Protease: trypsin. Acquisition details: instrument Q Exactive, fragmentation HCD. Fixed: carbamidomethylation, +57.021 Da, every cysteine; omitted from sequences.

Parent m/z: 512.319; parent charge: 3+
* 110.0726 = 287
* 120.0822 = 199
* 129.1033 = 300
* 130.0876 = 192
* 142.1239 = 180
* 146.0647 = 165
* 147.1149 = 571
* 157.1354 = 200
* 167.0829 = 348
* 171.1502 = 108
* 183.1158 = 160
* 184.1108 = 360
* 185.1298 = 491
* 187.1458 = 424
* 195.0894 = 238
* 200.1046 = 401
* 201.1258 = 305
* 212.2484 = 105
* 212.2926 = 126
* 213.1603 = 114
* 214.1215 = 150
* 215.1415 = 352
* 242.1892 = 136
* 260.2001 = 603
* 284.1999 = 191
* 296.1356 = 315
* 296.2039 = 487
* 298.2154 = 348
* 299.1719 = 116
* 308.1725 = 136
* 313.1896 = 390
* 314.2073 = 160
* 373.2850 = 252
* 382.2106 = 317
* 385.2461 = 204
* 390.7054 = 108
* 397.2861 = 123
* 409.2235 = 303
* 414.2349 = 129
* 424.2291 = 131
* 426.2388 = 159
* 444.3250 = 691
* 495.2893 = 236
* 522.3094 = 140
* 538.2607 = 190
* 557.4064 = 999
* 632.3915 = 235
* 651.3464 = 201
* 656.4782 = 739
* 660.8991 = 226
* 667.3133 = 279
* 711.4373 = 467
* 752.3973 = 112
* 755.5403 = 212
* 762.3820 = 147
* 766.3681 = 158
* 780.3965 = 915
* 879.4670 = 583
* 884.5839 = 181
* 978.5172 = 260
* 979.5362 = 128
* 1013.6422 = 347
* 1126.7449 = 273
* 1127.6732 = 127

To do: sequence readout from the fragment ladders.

The precursor sits at m/z 512.319 with charge 3+, so the neutral mass is 1533.935 Da.

y series, read from the C-terminus, starting from water plus a proton (19.018):
y1 147.1149: +128.0971 = K
y2 260.2001: +113.0852 = L/I
y3 373.2850: +113.0849 = L/I
y4 444.3250: +71.0400 = A
y5 557.4064: +113.0814 = L/I
y6 656.4782: +99.0718 = V
y7 755.5403: +99.0621 = V
y8 884.5839: +129.0436 = E
y9 1013.6422: +129.0583 = E
Difference between MH+ and the last y ion: 521.30 = an unread stretch

b series, reading in from the N-terminus, initial value a proton (1.007):
b2 215.1415: +214.1342 = tentatively L/I + T, order unknown
b4 409.2235: +194.0820 = tentatively G + H, order unknown
b5 522.3094: +113.0859 = L/I
b6 651.3464: +129.0370 = E
b7 780.3965: +129.0501 = E
b8 879.4670: +99.0705 = V
b9 978.5172: +99.0502 = V

Sequence with mass gaps: <214.1342><194.0820>LEEVVLALLK. Leu and Ile weigh the same, so both are written L.

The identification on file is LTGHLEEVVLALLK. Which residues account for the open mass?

- LT: calculated 214.132, observed 214.1342
- GH: calculated 194.080, observed 194.0820
Whole peptide: calculated 1533.913 Da, measured 1533.935.

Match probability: 99%
Peak assignments: 110.0726 is imm. H, 129.1033 is y1-H2O, 130.0876 is y1-NH3, 147.1149 is y1, 157.1354 is int. LA-CO, 185.1298 is int. LA, 187.1458 is y3²⁺, 195.0894 is int. GH, 213.1603 is int. VL, 215.1415 is b2, 242.1892 is y2-H2O, 260.2001 is y2, 284.1999 is int. VLA, 298.2154 is int. LAL, 308.1725 is int. GHL, 373.2850 is y3, 390.7054 is b7²⁺, 397.2861 is int. VLAL, 409.2235 is b4, 444.3250 is y4, 522.3094 is b5, 557.4064 is y5, 632.3915 is y11²⁺, 651.3464 is b6, 656.4782 is y6, 660.8991 is y12²⁺, 711.4373 is y13²⁺, 752.3973 is a7, 755.5403 is y7, 762.3820 is b7-H2O, 780.3965 is b7, 879.4670 is b8, 884.5839 is y8, 978.5172 is b9, 1013.6422 is y9